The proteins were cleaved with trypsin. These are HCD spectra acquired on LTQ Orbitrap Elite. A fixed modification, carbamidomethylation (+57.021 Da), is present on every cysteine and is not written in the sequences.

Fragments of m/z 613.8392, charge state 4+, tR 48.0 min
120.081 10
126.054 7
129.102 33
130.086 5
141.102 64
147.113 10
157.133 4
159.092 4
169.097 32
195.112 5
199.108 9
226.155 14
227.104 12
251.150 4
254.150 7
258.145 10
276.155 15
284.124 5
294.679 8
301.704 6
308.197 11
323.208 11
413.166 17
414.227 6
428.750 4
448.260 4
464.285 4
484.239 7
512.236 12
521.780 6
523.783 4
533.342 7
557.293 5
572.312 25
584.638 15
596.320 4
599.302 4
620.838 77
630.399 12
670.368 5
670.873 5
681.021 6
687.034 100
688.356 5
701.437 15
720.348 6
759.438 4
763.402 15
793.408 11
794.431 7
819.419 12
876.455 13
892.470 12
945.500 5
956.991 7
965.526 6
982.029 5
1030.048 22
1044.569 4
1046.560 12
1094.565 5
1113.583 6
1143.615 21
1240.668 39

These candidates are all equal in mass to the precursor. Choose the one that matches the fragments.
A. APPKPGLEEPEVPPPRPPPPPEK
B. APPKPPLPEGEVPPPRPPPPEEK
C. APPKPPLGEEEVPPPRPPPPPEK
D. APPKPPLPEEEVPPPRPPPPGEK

B (APPKPPLPEGEVPPPRPPPPEEK). In terms of matched b and y ions, the counts are 6 for A, 22 for B, 10 for C and 11 for D.

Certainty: secure
Matched peaks: 129.102 = y1-H2O | 130.086 = y1-NH3 | 141.102 = a2 | 147.113 = y1 | 169.097 = b2 | 195.112 = int(PP) | 199.108 = int(PE-CO) | 226.155 = int(PK) | 227.104 = int(PE) | 258.145 = y2-H2O | 276.155 = y2 | 284.124 = int(PEG) | 294.679 = b6 2+ | 308.197 = int(PPL) | 323.208 = int(PPK) | 413.166 = int(PEGE) | 414.227 = y11 3+ | 484.239 = y4-H2O | 512.236 = int(PEGEV) | 523.783 = y9 2+ | 533.342 = int(PKPPL) | 572.312 = y10 2+ | 584.638 = y16 3+ | 599.302 = y5 | 620.838 = y11 2+ | 630.399 = int(PPKPPL) | 670.368 = y12 2+ | 670.873 = y12 2+ isotope | 687.034 = y19 3+ | 701.437 = b7 | 763.402 = y14 2+ | 793.408 = y7 | 794.431 = y22 3+ | 819.419 = y15-NH3 2+ | 876.455 = y16 2+ | 1030.048 = y19 2+ | 1046.560 = y9 | 1113.583 = b11 | 1143.615 = y10 | 1240.668 = y11